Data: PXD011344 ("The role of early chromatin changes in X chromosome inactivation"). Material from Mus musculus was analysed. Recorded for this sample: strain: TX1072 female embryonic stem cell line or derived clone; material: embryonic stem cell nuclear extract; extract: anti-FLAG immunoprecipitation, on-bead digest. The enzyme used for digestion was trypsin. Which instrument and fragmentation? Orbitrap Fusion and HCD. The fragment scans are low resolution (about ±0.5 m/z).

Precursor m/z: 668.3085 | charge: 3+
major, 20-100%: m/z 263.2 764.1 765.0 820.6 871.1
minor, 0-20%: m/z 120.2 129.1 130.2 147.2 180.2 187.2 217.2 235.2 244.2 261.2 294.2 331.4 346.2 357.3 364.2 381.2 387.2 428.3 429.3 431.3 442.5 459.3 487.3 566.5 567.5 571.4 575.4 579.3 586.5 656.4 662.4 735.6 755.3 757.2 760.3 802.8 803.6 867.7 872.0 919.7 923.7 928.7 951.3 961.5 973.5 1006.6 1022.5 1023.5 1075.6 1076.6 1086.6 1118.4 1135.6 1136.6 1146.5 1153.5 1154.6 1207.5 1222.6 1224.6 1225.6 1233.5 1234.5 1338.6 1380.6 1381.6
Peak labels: y14^2 at 764.1, y16^2 at 871.1, y15^2 at 820.6, b2 at 263.2, y17^2 at 928.7, b3 at 364.2, Imm-F at 120.2, y13^2 at 735.6, y1-H2O at 129.1, a2 at 235.2, b3-H2O at 346.2, y1 at 147.2, b15-H2O^2 at 802.8, y5 at 566.5, y2 at 294.2, y8 at 951.3, y3 at 381.2, y9 at 1022.5, b4-H2O at 459.3, y10 at 1153.5, y9+i at 1023.5, y10+i at 1154.6, y10-NH3 at 1136.6, y11 at 1224.6, y11+i at 1225.6, y12 at 1338.6
Best candidate: FDTIGMNAMANRDNASFK
How sure: 0.99
PTMs: none
Chemical formula: C84H131N25O28S2
Monoisotopic mass: 2001.9037 Da
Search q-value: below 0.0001
Source protein: CCAAT/enhancer-binding protein zeta (Cebpz, P53569)
Precursor neutral mass: 2001.904 Da
Residues whose order the peaks leave open: N11-D13, N14-A15